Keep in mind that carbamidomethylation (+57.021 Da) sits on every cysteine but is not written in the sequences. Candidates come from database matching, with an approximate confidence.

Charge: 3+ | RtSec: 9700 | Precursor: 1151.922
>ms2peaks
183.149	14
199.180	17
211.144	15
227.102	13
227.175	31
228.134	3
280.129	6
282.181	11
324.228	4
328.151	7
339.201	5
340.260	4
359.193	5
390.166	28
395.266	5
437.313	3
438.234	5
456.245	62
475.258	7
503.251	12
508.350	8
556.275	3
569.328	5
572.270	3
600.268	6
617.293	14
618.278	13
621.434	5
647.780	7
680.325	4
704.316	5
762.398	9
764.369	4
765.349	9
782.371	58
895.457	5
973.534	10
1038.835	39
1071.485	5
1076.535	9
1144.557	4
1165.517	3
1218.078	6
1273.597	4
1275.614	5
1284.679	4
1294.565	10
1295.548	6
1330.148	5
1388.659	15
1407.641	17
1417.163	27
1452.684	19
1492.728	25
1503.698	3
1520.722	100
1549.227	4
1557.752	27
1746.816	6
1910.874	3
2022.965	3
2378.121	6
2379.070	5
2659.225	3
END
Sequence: LLLPLAGPEDFSEEEMERLPVDLQYLPPDK
ID confidence: 90%
Elemental formula: C157H245N35O50S
Calculated mass: 3452.7425 Da
Intensity explained: 41%
Cleavages seen: 13 of 29
Protein: Protein HGH1 homolog (HGH1, Q9BTY7)
Organism: Homo sapiens
Observed mass: 3452.744 Da
Identified fragments: y4 456.245, y27^3+ 1038.835, b2 227.175, y24^2+ 1417.163, y27^2+ 1557.752, y25^2+ 1452.684, a2 199.180, y23^2+ 1388.659, int. PLA 282.181, y8 973.534, b19-H2O^2+ 1076.535, int. LPLA 395.266, y4-H2O 438.234, y21^2+ 1275.614, b6 621.434, y5 569.328, int. PLAG 339.201, y3 359.193, y19^2+ 1144.557, b3 340.260, int. LLP 324.228, y11 1284.679, y27-NH3^2+ 1549.227, b4 437.313

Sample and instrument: The biological material was derived from Homo sapiens. Experimental condition: run type: fraction series; material: cell lysate tryptic digest; method: 2D SCX-RP UHPLC-MS/MS, long gradients; fraction: SCX 50 mM salt step. The peptide ions were fragmented by HCD.